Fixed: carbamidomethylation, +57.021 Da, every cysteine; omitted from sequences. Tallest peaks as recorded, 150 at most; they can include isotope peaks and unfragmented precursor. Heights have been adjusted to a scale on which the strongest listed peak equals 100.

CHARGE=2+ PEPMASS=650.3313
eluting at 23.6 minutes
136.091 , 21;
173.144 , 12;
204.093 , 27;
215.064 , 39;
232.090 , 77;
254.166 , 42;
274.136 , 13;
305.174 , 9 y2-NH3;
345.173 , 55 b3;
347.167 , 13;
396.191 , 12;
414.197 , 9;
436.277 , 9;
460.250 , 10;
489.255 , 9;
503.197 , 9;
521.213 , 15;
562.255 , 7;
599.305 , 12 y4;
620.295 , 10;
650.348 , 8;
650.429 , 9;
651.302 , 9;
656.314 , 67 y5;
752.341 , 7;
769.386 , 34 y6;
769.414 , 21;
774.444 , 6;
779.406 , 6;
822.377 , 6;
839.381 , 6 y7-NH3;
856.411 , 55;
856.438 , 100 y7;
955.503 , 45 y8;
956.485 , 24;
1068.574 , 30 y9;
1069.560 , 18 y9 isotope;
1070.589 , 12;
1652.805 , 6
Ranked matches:
1. ACLVSLGYNFR | 0.99
PTMs: only the fixed ones
Calculated monoisotopic mass: 1298.6441 Da
Mass error: +3.0 ppm
Cleavages seen: 6 of 10
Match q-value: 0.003
Precursor neutral mass: 1298.648 Da

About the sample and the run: Sample origin: Schistosoma haematobium. Experimental condition: run type: fraction series; strain: Egyptian strain; extract: OFFGEL fraction, trypsin digest; fraction: 23. The enzyme used for digestion was trypsin. Instrument for these spectra: TripleTOF 5600.